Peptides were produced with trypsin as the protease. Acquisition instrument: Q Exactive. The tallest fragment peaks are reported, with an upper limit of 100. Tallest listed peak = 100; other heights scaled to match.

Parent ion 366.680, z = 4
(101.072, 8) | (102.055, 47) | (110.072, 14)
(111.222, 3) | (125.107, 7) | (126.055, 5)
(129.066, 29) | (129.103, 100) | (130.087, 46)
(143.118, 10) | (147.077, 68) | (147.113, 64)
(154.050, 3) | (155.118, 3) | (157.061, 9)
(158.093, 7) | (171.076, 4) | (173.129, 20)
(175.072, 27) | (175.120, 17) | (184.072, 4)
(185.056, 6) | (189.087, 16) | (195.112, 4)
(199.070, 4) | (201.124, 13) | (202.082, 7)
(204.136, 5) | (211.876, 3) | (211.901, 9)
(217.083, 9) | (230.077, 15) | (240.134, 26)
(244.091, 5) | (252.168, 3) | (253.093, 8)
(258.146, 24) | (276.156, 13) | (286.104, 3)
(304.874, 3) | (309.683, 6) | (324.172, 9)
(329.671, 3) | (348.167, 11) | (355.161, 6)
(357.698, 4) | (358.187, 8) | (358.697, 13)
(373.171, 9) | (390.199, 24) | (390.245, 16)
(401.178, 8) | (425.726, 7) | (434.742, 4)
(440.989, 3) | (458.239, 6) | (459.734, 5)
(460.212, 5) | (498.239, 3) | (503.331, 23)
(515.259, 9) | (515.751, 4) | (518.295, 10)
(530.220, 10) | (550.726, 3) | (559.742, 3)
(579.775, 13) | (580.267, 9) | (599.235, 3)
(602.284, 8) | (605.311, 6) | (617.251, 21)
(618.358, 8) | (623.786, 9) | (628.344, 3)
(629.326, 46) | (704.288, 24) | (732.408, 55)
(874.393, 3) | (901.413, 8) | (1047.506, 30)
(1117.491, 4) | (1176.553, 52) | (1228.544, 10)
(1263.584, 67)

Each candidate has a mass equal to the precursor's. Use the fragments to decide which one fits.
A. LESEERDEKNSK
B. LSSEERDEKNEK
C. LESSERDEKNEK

B, that is, LSSEERDEKNEK.

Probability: 99%
Explained peaks:
102.055,imm(E)
129.103,y1-H2O
130.087,y1-NH3
147.113,y1
173.129,a2
201.124,b2
258.146,y2-H2O
276.156,y2
324.172,y5^2
373.171,y3-NH3
390.199,y3
401.178,int(ERD)
459.734,y7^2
518.295,y4
530.220,int(EERD)
579.775,y9-H2O^2
580.267,y9-NH3^2
623.786,y10-NH3^2
629.326,y5-H2O
1047.506,y8
1176.553,y9
1263.584,y10